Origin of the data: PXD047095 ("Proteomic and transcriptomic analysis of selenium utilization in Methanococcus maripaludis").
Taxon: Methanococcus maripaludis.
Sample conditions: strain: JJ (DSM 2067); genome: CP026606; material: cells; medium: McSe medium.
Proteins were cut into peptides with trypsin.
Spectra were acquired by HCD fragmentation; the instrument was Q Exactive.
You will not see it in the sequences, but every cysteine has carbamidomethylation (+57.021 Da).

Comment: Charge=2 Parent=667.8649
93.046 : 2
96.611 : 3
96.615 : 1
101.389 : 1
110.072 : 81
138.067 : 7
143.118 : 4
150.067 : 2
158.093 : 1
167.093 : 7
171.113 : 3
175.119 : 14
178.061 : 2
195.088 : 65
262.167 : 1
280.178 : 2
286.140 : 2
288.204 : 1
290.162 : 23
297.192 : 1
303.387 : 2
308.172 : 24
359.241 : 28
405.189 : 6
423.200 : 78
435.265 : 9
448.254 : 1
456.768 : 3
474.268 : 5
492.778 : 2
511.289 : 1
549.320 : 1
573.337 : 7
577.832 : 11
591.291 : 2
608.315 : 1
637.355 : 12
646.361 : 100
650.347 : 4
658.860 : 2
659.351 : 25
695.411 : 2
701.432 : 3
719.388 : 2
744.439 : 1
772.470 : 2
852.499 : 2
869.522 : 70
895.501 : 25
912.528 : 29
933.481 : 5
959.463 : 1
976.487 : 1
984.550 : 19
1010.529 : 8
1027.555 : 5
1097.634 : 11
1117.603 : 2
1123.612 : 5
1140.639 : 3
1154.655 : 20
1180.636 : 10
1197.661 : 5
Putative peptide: HGIDPAK[Carbamyl]VDAIR
How sure: high
Alternatives: none found
Calculated mass: 1333.7102 Da
Precursor error: +3.7 ppm
Cleavages seen: 10 of 11
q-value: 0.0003
Taxon: Methanococcus maripaludis
What each peak is: 110.072 = Imm-H, 143.118 = internal GI-CO, 158.093 = y1-NH3, 167.093 = a2, 171.113 = internal GI, 175.119 = y1, 195.088 = b2, 280.178 = a3, 286.140 = internal GID, 288.204 = y2, 290.162 = b3-H2O, 308.172 = b3, 359.241 = y3, 405.189 = b4-H2O, 423.200 = b4, 448.254 = y8-NH3(2+), 456.768 = y8(2+), 474.268 = y4, 573.337 = y5, 591.291 = b6, 658.860 = p-H2O(2+), 659.351 = p-NH3(2+), 744.439 = y6, 895.501 = y8-NH3, 912.528 = y8, 959.463 = b9-NH3, 976.487 = b9, 1010.529 = y9-NH3, 1027.555 = y9, 1123.612 = y10-NH3, 1140.639 = y10, 1180.636 = y11-NH3, 1197.661 = y11